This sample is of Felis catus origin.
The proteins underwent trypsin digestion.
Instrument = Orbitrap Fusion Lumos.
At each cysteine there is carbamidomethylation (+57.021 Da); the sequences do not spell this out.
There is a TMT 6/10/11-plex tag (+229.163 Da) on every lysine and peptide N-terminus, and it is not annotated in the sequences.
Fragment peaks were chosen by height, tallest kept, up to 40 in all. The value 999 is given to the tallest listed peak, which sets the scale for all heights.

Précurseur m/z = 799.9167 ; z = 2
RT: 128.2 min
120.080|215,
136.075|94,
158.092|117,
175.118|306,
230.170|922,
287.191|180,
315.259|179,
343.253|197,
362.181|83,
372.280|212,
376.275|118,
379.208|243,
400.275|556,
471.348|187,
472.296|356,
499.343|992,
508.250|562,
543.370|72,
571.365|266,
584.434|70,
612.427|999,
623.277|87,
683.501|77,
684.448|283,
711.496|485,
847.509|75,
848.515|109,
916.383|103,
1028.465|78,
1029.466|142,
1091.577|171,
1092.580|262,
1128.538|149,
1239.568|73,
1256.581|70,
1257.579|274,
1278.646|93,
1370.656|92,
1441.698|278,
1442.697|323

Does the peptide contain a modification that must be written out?
No, there is none to report.

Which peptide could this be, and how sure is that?
IEVLYEDEGFR - firm

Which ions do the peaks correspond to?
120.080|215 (immonium F),
136.075|94 (immonium Y),
158.092|117 (y1-NH3),
175.118|306 (y1),
230.170|922 (cleaved tag),
287.191|180 (none),
315.259|179 (a1),
343.253|197 (b1),
362.181|83 (y3-NH3),
372.280|212 (none),
376.275|118 (none),
379.208|243 (y3),
400.275|556 (none),
471.348|187 (none),
472.296|356 (b2),
499.343|992 (none),
508.250|562 (y4),
543.370|72 (a3),
571.365|266 (b3),
584.434|70 (none),
612.427|999 (none),
623.277|87 (y5),
683.501|77 (none),
684.448|283 (b4),
711.496|485 (none),
847.509|75 (b5),
848.515|109 (none),
916.383|103 (none),
1028.465|78 (y8),
1029.466|142 (none),
1091.577|171 (b7),
1092.580|262 (none),
1128.538|149 (none),
1239.568|73 (none),
1256.581|70 (y10),
1257.579|274 (none),
1278.646|93 (none),
1370.656|92 (none),
1441.698|278 (none),
1442.697|323 (none)

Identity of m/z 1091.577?
The identity of the m/z 1091.577 peak is b7: the first 7 residues (IEVLYED), charge 1+.

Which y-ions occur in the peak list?
y1, y3, y4, y5, y8 and y10.